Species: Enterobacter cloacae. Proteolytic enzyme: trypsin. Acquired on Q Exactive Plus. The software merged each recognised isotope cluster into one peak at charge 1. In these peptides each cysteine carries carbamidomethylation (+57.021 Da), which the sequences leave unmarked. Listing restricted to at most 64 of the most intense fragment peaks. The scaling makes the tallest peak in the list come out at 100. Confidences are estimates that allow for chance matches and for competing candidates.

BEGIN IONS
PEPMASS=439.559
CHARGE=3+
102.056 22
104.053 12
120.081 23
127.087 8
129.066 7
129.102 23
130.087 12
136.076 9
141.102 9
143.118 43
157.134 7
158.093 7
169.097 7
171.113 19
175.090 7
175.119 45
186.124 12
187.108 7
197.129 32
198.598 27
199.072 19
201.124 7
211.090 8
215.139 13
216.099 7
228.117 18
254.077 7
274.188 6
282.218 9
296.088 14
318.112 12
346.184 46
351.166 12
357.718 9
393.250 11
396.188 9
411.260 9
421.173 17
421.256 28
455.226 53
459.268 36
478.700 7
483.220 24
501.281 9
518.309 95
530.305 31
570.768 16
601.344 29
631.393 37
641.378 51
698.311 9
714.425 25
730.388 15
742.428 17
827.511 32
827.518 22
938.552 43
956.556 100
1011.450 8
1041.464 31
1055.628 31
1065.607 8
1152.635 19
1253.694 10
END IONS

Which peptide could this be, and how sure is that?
{"AVMADVEAALGNR": 0.99}

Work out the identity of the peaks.
immonium E: 102.056
immonium M: 104.053
a2: 143.118
y1-NH3: 158.093
b2: 171.113
y1: 175.119
MAD internal: 318.112
y3: 346.184
y4: 459.268
y5: 530.305
y6: 601.344
y7: 730.388

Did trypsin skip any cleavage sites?
None.

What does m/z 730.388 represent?
Ion: y7. m/z: 730.388. Corresponds to the last 7 residues (EAALGNR), charge 1+.